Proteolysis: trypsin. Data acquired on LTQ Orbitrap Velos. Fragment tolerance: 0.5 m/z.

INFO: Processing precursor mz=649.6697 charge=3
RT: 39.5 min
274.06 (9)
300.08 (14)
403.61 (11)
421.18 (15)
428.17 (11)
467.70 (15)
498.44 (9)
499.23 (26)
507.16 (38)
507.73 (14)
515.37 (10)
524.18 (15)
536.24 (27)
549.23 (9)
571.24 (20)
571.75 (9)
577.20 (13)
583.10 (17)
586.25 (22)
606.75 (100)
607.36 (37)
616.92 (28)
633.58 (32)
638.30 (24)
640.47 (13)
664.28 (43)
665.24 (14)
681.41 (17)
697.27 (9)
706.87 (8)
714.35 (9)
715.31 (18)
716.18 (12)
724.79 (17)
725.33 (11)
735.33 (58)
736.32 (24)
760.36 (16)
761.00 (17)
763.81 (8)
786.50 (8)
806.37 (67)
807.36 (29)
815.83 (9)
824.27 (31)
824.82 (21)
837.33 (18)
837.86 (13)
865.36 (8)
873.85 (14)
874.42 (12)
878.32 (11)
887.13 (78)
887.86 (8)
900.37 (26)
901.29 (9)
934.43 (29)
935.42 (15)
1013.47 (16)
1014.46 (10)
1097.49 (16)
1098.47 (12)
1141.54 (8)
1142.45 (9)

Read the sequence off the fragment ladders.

With m/z 649.6697 and charge 3+, the precursor has a neutral mass of 1945.987 Da.

y ions: C-terminus first, starting mass water plus a proton (19.018):
y2 274.06: +255.04 = a mass that would fit R + V
y3 421.18: +147.12 = F
y4 536.24: +115.06 = D
y5 664.28: +128.04 = K/Q
y6 735.33: +71.05 = A
y7 806.37: +71.04 = A
y8 934.43: +128.06 = K/Q
Beyond the last y ion, up to the whole peptide (MH+): 1012.56 = a gap that this step does not resolve

b series, read from the N-terminus, starting from a proton (1.007):
b(n) 300.08: +299.07 = a mass that would fit L/I + W
b(n) 428.17: +128.09 = K/Q
b(n) 499.23: +71.06 = A
b(n) 586.25: +87.02 = S
b(n) 715.31: +129.06 = E
b(n) 900.37: +185.06 = a mass that would fit A + N, or G + K/Q
b(n) 1013.47: +113.10 = L/I
b(n) 1141.54: +128.07 = K/Q

What the steps support is <gap 299.07>(K/Q)ASE<gap 185.06>L(K/Q)AA(K/Q)DF<gap 255.04>; they leave the rest open. Read L as L or I.

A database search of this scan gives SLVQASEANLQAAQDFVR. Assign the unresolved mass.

299.07 = SLV (calculated 299.185)
185.06 = AN (calculated 185.080)
255.04 = VR (calculated 255.170)
Total: 1945.986 Da calculated, 1945.987 Da from the precursor.

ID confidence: near certain, 99%
Interpreted peaks: 606.75 = b12++, 887.13 = b17++, 806.37 = y7, 735.33 = y6, 664.28 = y5, 507.16 = b10++, 633.58 = b13-H2O++, 824.27 = y15++, 807.36 = y7 iso1, 934.43 = y8, 616.92 = y11++, 536.24 = y4, 499.23 = b5, 900.37 = b9, 736.32 = y6 iso1, 586.25 = b6, 571.24 = b11++, 715.31 = b7, 837.33 = b16++, 724.79 = y13++, 681.41 = y12++, 760.36 = y14++, 1013.47 = b10, 524.18 = y9++, 467.70 = y8++, 421.18 = y3, 935.42 = y8 iso1, 873.85 = y16++, 665.24 = y5 iso1, 300.08 = b3, 428.17 = b4, 1014.46 = b10 iso1, 697.27 = b7-H2O or b14-H2O++, 901.29 = b9 iso1, 274.06 = y2, 763.81 = b15++, 1141.54 = b11